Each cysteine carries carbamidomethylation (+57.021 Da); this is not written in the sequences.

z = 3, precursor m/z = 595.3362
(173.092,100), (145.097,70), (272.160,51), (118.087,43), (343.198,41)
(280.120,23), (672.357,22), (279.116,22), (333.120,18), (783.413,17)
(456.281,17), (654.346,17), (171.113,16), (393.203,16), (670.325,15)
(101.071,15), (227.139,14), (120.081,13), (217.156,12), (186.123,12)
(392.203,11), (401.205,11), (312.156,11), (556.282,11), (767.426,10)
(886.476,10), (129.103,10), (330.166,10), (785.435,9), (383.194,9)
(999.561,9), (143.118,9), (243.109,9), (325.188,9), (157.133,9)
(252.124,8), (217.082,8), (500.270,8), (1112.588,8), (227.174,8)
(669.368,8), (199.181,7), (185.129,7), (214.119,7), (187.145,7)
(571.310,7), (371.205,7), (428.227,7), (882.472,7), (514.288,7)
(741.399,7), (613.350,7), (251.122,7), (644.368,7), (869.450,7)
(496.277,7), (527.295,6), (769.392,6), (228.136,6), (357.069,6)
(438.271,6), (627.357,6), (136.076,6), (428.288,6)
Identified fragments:
ion	m/z
immonium Q	101.071
y1	118.087
int(AV-CO)	143.118
a2	145.097
int(AI-CO)	157.133
int(AV)	171.113
b2	173.092
int(AI)	185.129
int(KG)	186.123
int(IL-CO)	199.181
int(NV)	214.119
int(DT)	217.082
y2	217.156
int(IL)	227.174
int(LN)	228.136
int(NQ)	243.109
b3	272.160
int(IDT-H2O)	312.156
b4-H2O	325.188
int(IDT)	330.166
b4	343.198
int(NQK)	371.205
int(AIDT)	401.205
int(NQKG)	428.227
a5	428.288
b5-H2O	438.271
b5	456.281
b6	571.310
y6	644.368
b7-H2O	654.346
b7	672.357
b8-H2O	767.426
b8	785.435
y8-NH3	869.450
y8	886.476
y9	999.561
Peptide: TAVAIDTILNQKGQNVV
P(correct): 0.99
Molecular formula: C77H134N22O26
Intensity explained: 68%
Cleavages seen: 11 of 16
Protein: ATP synthase subunit alpha, chloroplastic (atpA, P06283)
Location: 177-193
Organism: Marchantia polymorpha
Observed mass: 1782.987 Da
Cleavage: one end was not made by the enzyme
Order taken from the database: T1-A2, N10-Q11, K12-N15

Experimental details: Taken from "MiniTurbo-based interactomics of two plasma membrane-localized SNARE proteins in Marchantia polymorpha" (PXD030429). The sample comes from Marchantia polymorpha. Streptavidin or Myc-Trap pulldown, on-bead trypsin digestion, stage-tip desalting; nanoLC C18 (EASY-nLC) coupled to Q Exactive (Plus), DDA Top10/Top15 HCD. Peptides were produced with trypsin as the protease. The fragmentation method was HCD, and the measurements were made on Q Exactive.